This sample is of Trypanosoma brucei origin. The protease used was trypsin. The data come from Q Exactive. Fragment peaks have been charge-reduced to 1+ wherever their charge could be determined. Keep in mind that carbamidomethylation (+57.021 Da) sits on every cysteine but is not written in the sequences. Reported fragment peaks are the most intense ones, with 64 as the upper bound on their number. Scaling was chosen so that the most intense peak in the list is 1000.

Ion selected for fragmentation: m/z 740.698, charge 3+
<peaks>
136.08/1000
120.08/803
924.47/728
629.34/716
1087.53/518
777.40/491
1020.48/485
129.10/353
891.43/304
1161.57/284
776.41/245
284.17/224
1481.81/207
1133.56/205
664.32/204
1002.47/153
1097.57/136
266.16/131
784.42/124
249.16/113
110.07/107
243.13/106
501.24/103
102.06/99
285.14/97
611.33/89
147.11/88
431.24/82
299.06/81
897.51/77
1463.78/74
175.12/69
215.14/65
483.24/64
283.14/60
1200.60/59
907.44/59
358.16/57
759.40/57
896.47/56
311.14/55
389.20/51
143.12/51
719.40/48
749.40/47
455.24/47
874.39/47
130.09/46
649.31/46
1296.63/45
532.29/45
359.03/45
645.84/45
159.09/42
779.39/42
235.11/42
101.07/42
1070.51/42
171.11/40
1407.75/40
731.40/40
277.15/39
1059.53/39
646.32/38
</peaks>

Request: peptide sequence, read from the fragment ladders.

Precursor m/z 740.698, charge 3+, neutral mass 2219.072 Da.

For the y series, read from the C-terminus and start from water plus a proton (19.018):
y1 147.11: +128.09 = K
y2 284.17: +137.06 = H
y3 431.24: +147.07 = F
y4 532.29: +101.05 = T
y5 629.34: +97.05 = P
y6 776.41: +147.07 = F
y7 891.43: +115.02 = D
y8 1020.48: +129.05 = E
y9 1133.56: +113.08 = L/I
y10 1296.63: +163.07 = Y
From the final y ion to the full peptide (MH+): 923.45 = residues left unassigned

b series, reading in from the N-terminus, initial value a proton (1.007):
b 664.32: +663.31 = residues left unassigned
b 777.40: +113.08 = L/I
b 924.47: +147.07 = F
b 1087.53: +163.06 = Y
b 1200.60: +113.07 = L/I

Reading, N- to C-terminus: [663.31 Da]LFYLEDFPTFHK (unresolved stretches are given as masses). L is written for L/I.

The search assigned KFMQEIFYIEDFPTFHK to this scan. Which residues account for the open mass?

- KFMQE: calculated 663.305, observed 663.31
Whole peptide: calculated 2219.076 Da, measured 2219.072.

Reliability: secure, 99%
Identified fragments: 136.08 (imm. Y), 120.08 (imm. F), 924.47 (b7), 629.34 (y5), 1087.53 (b8), 777.40 (b6), 1020.48 (y8), 129.10 (y1-H2O), 891.43 (y7), 776.41 (y6), 284.17 (y2), 1133.56 (y9), 664.32 (b5), 1002.47 (y8-H2O), 266.16 (y2-H2O), 249.16 (internal-YI-CO), 110.07 (imm. H), 243.13 (internal-EI), 102.06 (imm. E), 285.14 (internal-FH), 611.33 (y5-H2O), 147.11 (y1), 431.24 (y3), 215.14 (internal-EI-CO), 483.24 (internal-PTFH), 283.14 (internal-FY-CO), 1200.60 (b9), 907.44 (y14(2+)), 358.16 (internal-IED), 759.40 (b6-H2O), 896.47 (a7), 311.14 (internal-FY), 389.20 (b6(2+)), 749.40 (a6), 130.09 (y1-NH3), 1296.63 (y10), 532.29 (y4), 101.07 (imm. Q), 1070.51 (b8-NH3), 277.15 (internal-YI), 1059.53 (a8)